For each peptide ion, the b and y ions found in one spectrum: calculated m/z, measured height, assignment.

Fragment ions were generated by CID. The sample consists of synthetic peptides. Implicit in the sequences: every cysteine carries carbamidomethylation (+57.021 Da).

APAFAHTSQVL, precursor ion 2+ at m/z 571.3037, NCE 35
{231.170, 6%} = y2+
{240.134, 2%} = b3+
{359.229, 2%} = y3+
{387.203, 2%} = b4+
{456.222, 32%} = b9++
{458.240, 2%} = b5+
{487.259, 2%} = y9++
{505.756, 100%} = b10++
{535.785, 9%} = y10++
{547.309, 1%} = y5+
{595.299, 3%} = b6+
{684.367, 2%} = y6+
{696.346, 3%} = b7+
{755.405, 3%} = y7+
{783.378, 2%} = b8+
{902.473, 3%} = y8+
{911.437, 20%} = b9+
{973.510, 4%} = y9+
{1010.505, 6%} = b10+

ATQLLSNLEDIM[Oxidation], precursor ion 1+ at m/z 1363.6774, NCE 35
{527.319, 3%} = b5+
{614.351, 2%} = b6+
{636.291, 1%} = y5+
{728.394, 3%} = b7+
{750.334, 6%} = y6+
{837.366, 8%} = y7+
{841.478, 19%} = b8+
{950.450, 5%} = y8+
{970.520, 15%} = b9+
{1063.534, 3%} = y9+
{1085.547, 37%} = b10+
{1191.593, 3%} = y10+
{1198.631, 100%} = b11+

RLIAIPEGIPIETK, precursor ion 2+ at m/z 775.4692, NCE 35
{248.160, 7%} = y2+
{377.203, 5%} = y3+
{383.277, 2%} = b3+
{397.250, 2%} = b7++
{425.761, 2%} = b8++
{454.314, 6%} = b4+
{482.303, 2%} = b9++
{490.287, 1%} = y4+
{530.829, 1%} = b10++
{567.398, 36%} = b5+
{587.340, 61%} = y5+
{651.893, 1%} = b12++
{664.450, 2%} = b6+
{700.424, 3%} = y6+
{702.417, 2%} = b13++
{757.445, 26%} = y7+
{793.493, 12%} = b7+
{850.515, 9%} = b8+
{963.599, 100%} = b9+
{983.541, 30%} = y9+
{1060.651, 1%} = b10+
{1096.625, 2%} = y10+
{1167.662, 2%} = y11+
{1173.735, 15%} = b11+
{1302.778, 33%} = b12+
{1393.830, 2%} = y13+
{1403.826, 6%} = b13+

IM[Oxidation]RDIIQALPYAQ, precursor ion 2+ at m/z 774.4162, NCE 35
{261.127, 4%} = b2+
{381.177, 1%} = y3+
{478.230, 70%} = y4+
{479.263, 13%} = b8++
{535.805, 3%} = b9++
{584.331, 1%} = b10++
{591.314, 12%} = y5+
{645.339, 18%} = b5+
{662.351, 4%} = y6+
{665.863, 5%} = b11++
{701.382, 24%} = b12++
{758.423, 11%} = b6+
{790.409, 5%} = y7+
{886.482, 8%} = b7+
{903.493, 3%} = y8+
{957.519, 13%} = b8+
{1070.603, 100%} = b9+
{1330.719, 4%} = b11+
{1401.756, 4%} = b12+